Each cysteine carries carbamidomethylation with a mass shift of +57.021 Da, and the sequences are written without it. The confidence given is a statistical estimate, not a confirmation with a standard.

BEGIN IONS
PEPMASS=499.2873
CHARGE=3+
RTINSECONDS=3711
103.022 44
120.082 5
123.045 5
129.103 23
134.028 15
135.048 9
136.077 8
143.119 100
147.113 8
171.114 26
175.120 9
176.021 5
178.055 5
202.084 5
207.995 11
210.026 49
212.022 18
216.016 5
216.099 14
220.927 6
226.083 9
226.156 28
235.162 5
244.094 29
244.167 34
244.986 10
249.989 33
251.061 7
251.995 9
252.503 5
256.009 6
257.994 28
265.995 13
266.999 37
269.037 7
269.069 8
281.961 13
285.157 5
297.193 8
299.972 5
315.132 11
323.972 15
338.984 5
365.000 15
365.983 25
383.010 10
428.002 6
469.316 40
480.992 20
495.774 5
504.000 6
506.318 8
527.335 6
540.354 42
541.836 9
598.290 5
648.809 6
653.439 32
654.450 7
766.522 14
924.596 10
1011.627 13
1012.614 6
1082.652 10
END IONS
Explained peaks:
147.113 y1 +K
244.167 y2 +P
469.316 y4 +PK
235.162 y4++
540.354 y5 +A
653.439 y6 +I
766.522 y7 +L
924.596 y9 +GT
1011.627 y10 +S
506.318 y10++
541.836 y11++ +A
171.114 b2 +GL
285.157 b3 +N
129.103 y1-H2O
226.156 y2-H2O
143.119 a2
216.099 int. ASG
297.193 int. APK
315.132 int. NEA
Sequences that fit:
  GLNEASGTLIAPKPK (0.99)
Molecular formula: C66H114N18O21
Matched intensity: 43%
Bonds covered: 11 of 14
Neutral mass: 1494.840 Da
Residues the ladder does not order: G1-L2, G7-T8, P12-K13

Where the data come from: Digestion was done with trypsin. Instrument used: Q Exactive.